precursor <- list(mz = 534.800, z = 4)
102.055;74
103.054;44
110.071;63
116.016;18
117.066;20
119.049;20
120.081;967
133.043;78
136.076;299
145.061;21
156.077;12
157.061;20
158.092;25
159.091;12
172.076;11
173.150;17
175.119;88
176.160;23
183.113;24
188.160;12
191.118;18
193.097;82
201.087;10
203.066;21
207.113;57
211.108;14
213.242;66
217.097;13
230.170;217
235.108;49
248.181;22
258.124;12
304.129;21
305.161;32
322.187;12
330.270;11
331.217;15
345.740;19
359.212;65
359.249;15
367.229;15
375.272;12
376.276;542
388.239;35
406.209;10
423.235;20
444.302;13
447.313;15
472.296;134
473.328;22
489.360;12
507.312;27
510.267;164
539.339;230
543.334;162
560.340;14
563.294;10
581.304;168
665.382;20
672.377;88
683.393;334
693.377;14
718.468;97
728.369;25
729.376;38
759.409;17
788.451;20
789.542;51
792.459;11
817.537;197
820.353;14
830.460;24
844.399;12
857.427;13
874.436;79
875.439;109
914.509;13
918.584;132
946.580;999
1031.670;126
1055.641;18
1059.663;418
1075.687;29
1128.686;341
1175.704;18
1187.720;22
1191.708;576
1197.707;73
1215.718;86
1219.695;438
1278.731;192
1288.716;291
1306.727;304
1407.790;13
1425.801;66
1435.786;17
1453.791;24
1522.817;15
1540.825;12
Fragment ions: y1 +K(tmt) (376.276); y2 +Y (539.339); y4 +SG (683.393); y5 +F (830.460); b2 +(tmt)-MK(tmt) (718.468); b3 +V (817.537); b4 +E (946.580); b5 +L (1059.663); b6 +C(cam) (1219.695); b7 +S (1306.727); b8 +F (1453.791); b9 +S (1540.825); y1-NH3 (359.249); y4-H2O (665.382); b7-H2O (1288.716); b8-H2O (1435.786); b9-H2O (1522.817); a3 (789.542); a4 (918.584); a5 (1031.670); a7 (1278.731); a8 (1425.801); internal SG-CO (117.066); internal SG (145.061); internal SF-CO (207.113); internal SF-H2O (217.097); internal SF (235.108); imm E (102.055); imm F (120.081); imm C(cam) (133.043); imm Y (136.076); tag ion (230.170)
Top hit: (tmt)-MK(tmt)VELC(cam)SFSGYK(tmt) 0.99
Chemical formula: C88[13C]12H161N18[15N]3O25S2
Intensity explained: 66%
Backbone bonds with an ion: 10 of 11
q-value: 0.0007
Protein: Large ribosomal subunit protein eL24 (RPL24, P83731)
Location: 1-12
Precursor neutral mass: 2135.171 Da
Stretches of unproven order: M1-K2

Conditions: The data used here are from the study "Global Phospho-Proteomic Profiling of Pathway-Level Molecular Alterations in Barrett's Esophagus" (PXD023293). The sample derives from Homo sapiens. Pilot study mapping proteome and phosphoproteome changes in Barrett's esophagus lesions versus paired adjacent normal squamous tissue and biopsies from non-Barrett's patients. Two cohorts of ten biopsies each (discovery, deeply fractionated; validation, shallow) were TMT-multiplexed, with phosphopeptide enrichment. Experimental condition: material: esophageal biopsy; multiplexed: Barrett's esophagus, paired adjacent normal and non-Barrett's control biopsies. Protein digestion was performed with trypsin. For these measurements the instrument was Q Exactive HF-X. Multiply charged fragments may be listed at their singly charged m/z, since the data were charge-deconvoluted.